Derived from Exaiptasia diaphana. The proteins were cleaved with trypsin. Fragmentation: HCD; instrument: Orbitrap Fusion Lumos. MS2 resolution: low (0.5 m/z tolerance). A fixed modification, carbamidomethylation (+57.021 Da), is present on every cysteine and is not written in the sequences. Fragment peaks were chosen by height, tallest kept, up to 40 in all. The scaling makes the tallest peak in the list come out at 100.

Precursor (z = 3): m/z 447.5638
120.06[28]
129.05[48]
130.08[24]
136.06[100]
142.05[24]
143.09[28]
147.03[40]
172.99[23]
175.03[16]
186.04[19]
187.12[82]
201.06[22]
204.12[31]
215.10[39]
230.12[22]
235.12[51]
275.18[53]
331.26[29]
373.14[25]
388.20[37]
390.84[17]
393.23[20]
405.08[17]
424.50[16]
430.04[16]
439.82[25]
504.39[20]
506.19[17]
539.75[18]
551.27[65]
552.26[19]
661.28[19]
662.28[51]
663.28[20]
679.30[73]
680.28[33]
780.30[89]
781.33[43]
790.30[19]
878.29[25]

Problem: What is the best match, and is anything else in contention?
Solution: YVAEFTKEPEK
Confidence: 99%
Other candidates: none

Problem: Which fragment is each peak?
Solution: 120.06: imm F, 129.05: y1-H2O, 136.06: imm Y, 147.03: y1, 187.12: y3^2+, 235.12: a2, 373.14: y3, 393.23: y10^3+, 439.82: y7^2+, 504.39: y8^2+, 539.75: y9^2+, 878.29: y7

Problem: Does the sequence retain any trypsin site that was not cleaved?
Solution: 1 (after K7).

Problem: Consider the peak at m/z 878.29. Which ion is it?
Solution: m/z 878.29 = y7; the last 7 residues (FTKEPEK), charge 1+.

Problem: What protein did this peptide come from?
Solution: 14-3-3 domain-containing protein (A0A913Y920), residues 136 to 146.

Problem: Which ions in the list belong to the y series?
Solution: y1, y3, y7, y8, y9 and y10.